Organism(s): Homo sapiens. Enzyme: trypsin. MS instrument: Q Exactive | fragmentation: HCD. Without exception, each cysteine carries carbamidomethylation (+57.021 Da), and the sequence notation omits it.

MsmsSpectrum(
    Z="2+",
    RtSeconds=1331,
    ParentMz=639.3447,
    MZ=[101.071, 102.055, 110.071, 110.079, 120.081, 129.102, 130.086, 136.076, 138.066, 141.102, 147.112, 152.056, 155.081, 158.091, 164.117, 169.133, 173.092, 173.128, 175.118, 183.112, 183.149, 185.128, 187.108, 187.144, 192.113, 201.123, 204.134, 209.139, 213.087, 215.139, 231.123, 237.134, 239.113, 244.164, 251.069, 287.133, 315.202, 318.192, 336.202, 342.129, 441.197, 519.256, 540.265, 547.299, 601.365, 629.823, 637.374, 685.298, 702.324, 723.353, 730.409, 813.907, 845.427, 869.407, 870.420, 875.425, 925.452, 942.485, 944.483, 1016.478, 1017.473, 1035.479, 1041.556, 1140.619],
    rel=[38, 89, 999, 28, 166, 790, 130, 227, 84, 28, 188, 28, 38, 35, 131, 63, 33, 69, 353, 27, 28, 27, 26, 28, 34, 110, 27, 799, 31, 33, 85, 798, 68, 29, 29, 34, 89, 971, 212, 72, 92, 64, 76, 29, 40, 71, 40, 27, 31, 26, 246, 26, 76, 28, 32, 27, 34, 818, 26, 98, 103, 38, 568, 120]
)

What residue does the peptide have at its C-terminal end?
Arginine, written R.

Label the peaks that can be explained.
175.12 y(1)+, 601.37 y(5)+, 730.41 y(6)+, 845.43 y(7)+, 942.49 y(8)+, 1041.56 y(9)+, 1140.62 y(10)+, 237.13 b(2)+, 336.20 b(3)+, 158.09 y(1)-NH3+, 287.13 y(2)-NH3+, 925.45 y(8)-NH3+, 318.19 b(3)-H2O+, 209.14 a(2)+, 213.09 internal PN[Deamidated], 342.13 internal PN[Deamidated]E, 441.20 internal VPN[Deamidated]E, 540.27 internal PN[Deamidated]EVV, 102.06 E immonium, 110.07 H immonium

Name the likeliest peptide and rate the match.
{"HVVPN[Deamidated]EVVVQ[Deamidated]R": 0.98}